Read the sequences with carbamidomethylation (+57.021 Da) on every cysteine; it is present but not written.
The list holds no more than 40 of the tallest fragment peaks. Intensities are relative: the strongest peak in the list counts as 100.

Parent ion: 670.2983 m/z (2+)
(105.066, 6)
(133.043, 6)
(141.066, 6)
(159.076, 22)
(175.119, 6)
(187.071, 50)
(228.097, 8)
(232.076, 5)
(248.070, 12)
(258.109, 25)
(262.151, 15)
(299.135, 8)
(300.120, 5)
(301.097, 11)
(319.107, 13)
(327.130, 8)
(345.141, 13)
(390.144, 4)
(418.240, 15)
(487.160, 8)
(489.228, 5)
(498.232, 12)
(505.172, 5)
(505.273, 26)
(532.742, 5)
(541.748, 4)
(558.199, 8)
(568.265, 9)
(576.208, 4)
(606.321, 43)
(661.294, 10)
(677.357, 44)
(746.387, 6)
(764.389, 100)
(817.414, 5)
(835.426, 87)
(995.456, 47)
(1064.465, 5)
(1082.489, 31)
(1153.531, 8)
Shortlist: {"GEASCASATSGVSR": "confident"}
Molecular formula: C50H86N18O23S
Share of listed intensity explained: 94%
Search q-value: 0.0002
Order not shown by the fragments: G1-E2, G11-V12
Identified fragments:
(105.066, 6) <unassigned>
(133.043, 6) <immonium C(cam)>
(141.066, 6) <unassigned>
(159.076, 22) <a2>
(175.119, 6) <y1>
(187.071, 50) <b2>
(228.097, 8) <unassigned>
(232.076, 5) <CA internal>
(248.070, 12) <SC internal>
(258.109, 25) <b3>
(262.151, 15) <y2>
(299.135, 8) <unassigned>
(300.120, 5) <unassigned>
(301.097, 11) <ASC-H2O internal>
(319.107, 13) <ASC internal>
(327.130, 8) <b4-H2O>
(345.141, 13) <b4>
(390.144, 4) <ASCA internal>
(418.240, 15) <y4>
(487.160, 8) <b5-H2O>
(489.228, 5) <y10-H2O(2+)>
(498.232, 12) <y10(2+)>
(505.172, 5) <b5>
(505.273, 26) <y5>
(532.742, 5) <y11-H2O(2+)>
(541.748, 4) <y11(2+)>
(558.199, 8) <b6-H2O>
(568.265, 9) <y12-H2O(2+)>
(576.208, 4) <b6>
(606.321, 43) <y6>
(661.294, 10) <parent-H2O(2+)>
(677.357, 44) <y7>
(746.387, 6) <unassigned>
(764.389, 100) <y8>
(817.414, 5) <y9-H2O>
(835.426, 87) <y9>
(995.456, 47) <y10>
(1064.465, 5) <unassigned>
(1082.489, 31) <y11>
(1153.531, 8) <y12>

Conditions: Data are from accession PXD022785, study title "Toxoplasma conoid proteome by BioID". This sample is of Toxoplasma gondii RH origin. Sample conditions: strain: RH Δku80 TATi; material: tachyzoites; treatment: biotin; dose: 150 µM; time: 24 h; medium: ED1 medium in human foreskin fibroblasts; extract: streptavidin pulldown. The enzyme used for digestion was trypsin. Spectra were acquired on Q Exactive.